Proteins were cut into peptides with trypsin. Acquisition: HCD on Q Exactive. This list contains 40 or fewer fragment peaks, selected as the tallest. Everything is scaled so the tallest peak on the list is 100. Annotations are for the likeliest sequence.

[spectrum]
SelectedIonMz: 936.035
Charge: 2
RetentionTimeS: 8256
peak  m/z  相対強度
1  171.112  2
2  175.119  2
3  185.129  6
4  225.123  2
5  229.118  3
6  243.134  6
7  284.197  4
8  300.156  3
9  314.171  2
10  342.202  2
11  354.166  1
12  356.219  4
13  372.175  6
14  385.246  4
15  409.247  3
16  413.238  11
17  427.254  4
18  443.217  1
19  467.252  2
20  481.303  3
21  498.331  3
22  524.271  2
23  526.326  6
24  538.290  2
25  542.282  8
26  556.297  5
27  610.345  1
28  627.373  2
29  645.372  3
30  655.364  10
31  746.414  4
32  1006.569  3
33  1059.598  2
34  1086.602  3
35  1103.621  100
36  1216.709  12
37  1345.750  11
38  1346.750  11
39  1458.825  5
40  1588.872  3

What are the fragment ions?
[(175.119, "y1 +R"), (645.372, "y6"), (746.414, "y7 +T"), (1006.569, "y9 +FL"), (1103.621, "y10 +P"), (1216.709, "y11 +I"), (1345.750, "y12 +E"), (1458.825, "y13 +L"), (185.129, "b2 +LA"), (284.197, "b3 +V"), (413.238, "b4 +E"), (526.326, "b5 +L"), (655.364, "b6 +E"), (1086.602, "y10-17"), (385.246, "a4"), (498.331, "a5"), (627.373, "a6"), (171.112, "internal-AV"), (225.123, "internal-EL-18"), (229.118, "internal-VE"), (243.134, "internal-EL"), (300.156, "internal-AVE"), (342.202, "internal-VEL"), (354.166, "internal-ELE-18"), (356.219, "internal-LEI"), (372.175, "internal-ELE"), (1346.750, "y12 iso1")]

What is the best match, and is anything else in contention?
1. LAVELEIPFLTTVQAAR	firm

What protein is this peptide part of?
Carbamoyl phosphate synthase large chain (carB, R9T5I8, Methanomassiliicoccus intestinalis), residues 1026 to 1042; number of other genes with the same peptide: 1.